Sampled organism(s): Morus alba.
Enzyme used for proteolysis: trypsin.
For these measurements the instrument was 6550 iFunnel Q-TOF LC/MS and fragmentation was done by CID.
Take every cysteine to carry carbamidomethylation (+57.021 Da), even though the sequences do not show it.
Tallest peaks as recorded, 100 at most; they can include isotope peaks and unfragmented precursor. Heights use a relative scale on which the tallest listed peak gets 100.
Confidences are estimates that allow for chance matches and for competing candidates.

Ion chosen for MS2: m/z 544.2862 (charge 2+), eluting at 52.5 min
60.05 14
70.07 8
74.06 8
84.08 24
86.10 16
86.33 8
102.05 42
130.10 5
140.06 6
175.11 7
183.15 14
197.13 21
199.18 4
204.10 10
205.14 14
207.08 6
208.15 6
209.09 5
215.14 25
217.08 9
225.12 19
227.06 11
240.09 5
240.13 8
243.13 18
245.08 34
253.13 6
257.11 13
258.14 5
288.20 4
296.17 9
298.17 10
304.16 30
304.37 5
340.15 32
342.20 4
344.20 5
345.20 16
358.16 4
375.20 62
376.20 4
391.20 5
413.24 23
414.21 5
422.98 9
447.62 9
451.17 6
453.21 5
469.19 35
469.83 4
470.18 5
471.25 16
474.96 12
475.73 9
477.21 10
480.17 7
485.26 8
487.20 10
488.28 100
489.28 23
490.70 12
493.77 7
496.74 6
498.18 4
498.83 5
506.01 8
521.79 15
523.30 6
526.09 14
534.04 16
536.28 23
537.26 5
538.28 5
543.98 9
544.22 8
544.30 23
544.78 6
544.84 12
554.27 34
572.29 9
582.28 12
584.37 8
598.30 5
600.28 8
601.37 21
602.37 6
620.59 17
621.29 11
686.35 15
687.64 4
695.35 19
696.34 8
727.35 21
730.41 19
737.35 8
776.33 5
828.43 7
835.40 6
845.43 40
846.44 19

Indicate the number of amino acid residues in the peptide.
The peptide is 9 residues long.

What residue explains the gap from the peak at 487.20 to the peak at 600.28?
Gap 113.08: leucine or isoleucine (L/I), residue mass 113.08.

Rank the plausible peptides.
ELDEIIAER
Chance of being right: 0.99

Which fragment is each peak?
488.28: y4; 375.20: y3; 102.05: a1; 845.43: y7; 469.19: b4-H2O; 245.08: internal DE; 340.15: b3-H2O; 304.16: y2; 215.14: a2; 489.28: y4 M+1; 601.37: y5; 846.44: y7 M+1; 730.41: y6; 695.35: b6-H2O; 225.12: b2-H2O; 243.13: b2; 471.25: y4-NH3; 86.10: imm. L/I; 582.28: b5-H2O; 227.06: internal DE-H2O; 487.20: b4; 572.29: a5; 600.28: b5; 175.11: y1; 602.37: y5 M+1; 414.21: y7-H2O++; 376.20: y3 M+1; 358.16: b3

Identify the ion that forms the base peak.
You are looking at y4 at m/z 488.28, which corresponds to the last 4 residues (IAER), charge 1+.

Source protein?
VWFA domain-containing protein (L484_023908, W9R5A0, Morus notabilis), residues 344 to 352.

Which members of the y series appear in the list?
y1, y2, y3, y4, y5, y6 and y7.